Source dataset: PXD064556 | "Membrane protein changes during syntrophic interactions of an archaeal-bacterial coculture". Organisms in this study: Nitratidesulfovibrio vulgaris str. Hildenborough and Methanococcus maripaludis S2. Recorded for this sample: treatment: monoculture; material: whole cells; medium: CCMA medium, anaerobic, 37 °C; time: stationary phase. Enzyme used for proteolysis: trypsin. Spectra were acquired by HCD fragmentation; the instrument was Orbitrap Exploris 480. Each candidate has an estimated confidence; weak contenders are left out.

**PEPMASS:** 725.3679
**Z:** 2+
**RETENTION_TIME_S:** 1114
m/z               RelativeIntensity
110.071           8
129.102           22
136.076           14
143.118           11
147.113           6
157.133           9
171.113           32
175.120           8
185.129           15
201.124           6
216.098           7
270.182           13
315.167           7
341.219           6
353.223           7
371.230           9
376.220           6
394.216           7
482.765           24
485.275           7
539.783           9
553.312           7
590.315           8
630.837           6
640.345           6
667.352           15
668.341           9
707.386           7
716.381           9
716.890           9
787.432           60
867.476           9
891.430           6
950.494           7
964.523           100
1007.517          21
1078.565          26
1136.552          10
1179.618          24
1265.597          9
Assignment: IAEEGYPNSLTQK, confident, 99%
Modifications: none | Molecular formula: C63H100N16O23 | Monoisotopic mass: 1448.7147 Da | Explained intensity: 33% | Bonds covered: 7 of 12 | Taxon: Methanococcus maripaludis | Precursor neutral mass: 1448.721 Da | Order not fixed by the main ion series: I1-A2, P7-L10, T11-Q12
Assignments: 147.113 (y1 +K), 376.220 (y3 +TQ), 787.432 (y7), 394.216 (y7²⁺), 950.494 (y8 +Y), 1007.517 (y9 +G), 1136.552 (y10 +E), 1265.597 (y11 +E), 185.129 (b2 +IA), 129.102 (y1-H2O), 157.133 (a2), 315.167 (internal NSL), 136.076 (immonium Y)